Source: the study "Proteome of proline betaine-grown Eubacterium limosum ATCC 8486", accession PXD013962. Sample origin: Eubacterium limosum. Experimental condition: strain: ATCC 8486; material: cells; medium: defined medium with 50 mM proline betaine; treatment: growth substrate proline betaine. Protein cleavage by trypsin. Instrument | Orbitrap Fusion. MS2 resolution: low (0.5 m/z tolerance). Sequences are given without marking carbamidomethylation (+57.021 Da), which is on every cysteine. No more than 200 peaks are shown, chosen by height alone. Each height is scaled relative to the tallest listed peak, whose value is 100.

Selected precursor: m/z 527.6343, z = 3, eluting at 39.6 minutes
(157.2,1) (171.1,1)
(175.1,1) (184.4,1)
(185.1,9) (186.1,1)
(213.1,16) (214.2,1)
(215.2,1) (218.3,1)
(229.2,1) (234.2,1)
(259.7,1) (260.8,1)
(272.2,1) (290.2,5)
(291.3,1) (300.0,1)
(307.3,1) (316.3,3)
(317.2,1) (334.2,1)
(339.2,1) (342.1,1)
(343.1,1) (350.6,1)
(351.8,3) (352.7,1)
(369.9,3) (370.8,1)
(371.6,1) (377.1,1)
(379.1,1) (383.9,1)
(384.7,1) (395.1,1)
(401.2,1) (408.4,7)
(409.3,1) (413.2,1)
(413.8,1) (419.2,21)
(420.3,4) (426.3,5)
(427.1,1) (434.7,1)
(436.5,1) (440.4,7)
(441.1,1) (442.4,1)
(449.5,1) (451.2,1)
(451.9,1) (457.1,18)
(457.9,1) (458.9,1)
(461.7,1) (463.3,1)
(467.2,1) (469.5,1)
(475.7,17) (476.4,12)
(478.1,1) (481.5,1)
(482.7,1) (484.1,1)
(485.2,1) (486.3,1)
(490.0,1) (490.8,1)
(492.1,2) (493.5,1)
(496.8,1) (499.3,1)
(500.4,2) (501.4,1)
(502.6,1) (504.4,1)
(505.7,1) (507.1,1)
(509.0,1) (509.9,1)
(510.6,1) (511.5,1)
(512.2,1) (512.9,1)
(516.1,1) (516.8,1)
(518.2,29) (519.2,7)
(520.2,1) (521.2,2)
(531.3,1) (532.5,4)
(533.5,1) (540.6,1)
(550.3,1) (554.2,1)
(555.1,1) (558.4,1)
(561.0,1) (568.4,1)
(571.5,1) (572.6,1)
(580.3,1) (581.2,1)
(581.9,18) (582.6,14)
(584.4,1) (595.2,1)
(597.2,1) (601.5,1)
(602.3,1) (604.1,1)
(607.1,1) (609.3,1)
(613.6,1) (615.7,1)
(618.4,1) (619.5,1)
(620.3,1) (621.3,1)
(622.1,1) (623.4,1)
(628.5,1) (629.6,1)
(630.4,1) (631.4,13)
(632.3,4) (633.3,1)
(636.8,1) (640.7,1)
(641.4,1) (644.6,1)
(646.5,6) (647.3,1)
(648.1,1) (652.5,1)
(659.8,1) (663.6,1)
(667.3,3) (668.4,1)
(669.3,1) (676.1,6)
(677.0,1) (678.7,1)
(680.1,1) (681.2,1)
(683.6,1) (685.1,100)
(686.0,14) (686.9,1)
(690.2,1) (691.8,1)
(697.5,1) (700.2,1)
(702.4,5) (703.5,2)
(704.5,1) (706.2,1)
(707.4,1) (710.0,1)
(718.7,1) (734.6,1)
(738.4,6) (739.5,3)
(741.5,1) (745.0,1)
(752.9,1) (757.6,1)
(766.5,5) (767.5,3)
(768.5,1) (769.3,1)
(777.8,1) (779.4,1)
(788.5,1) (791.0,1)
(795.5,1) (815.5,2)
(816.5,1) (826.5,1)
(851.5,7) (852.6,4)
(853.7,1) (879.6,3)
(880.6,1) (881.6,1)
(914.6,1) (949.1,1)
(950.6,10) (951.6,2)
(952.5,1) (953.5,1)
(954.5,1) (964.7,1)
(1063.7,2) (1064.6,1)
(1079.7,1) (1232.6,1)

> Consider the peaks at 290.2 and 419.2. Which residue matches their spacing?
The match is glutamate (E): gap 129.0, residue mass 129.0.

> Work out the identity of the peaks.
185.1 = a_2, 213.1 = b_2, 290.2 = y_2, 316.3 = y_5²⁺, 351.8 = y_6²⁺, 408.4 = y_7²⁺, 419.2 = y_3, 420.3 = y_3+i, 440.4 = b_8²⁺, 475.7 = b_9²⁺, 518.2 = y_4, 519.2 = y_4+i, 532.5 = b_10²⁺, 581.9 = b_11²⁺, 631.4 = y_5, 632.3 = y_5+i, 646.5 = b_12²⁺, 667.3 = b_6, 668.4 = b_6+i, 685.1 = y_12²⁺, 702.4 = y_6, 703.5 = y_6+i, 766.5 = b_7, 767.5 = b_7+i, 879.6 = b_8, 880.6 = b_8+i, 950.6 = b_9, 951.6 = b_9+i, 1063.7 = b_10, 1064.6 = b_10+i

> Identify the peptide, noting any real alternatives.
LVPDELVIALVEDR
Reliability: almost certain, 99%
Could also be: none

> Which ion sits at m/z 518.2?
The peak at m/z 518.2 comes from y_4, that is, the last 4 residues (VEDR), charge 1+.

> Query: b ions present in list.
b2, b6, b7, b8, b9, b10, b11 and b12.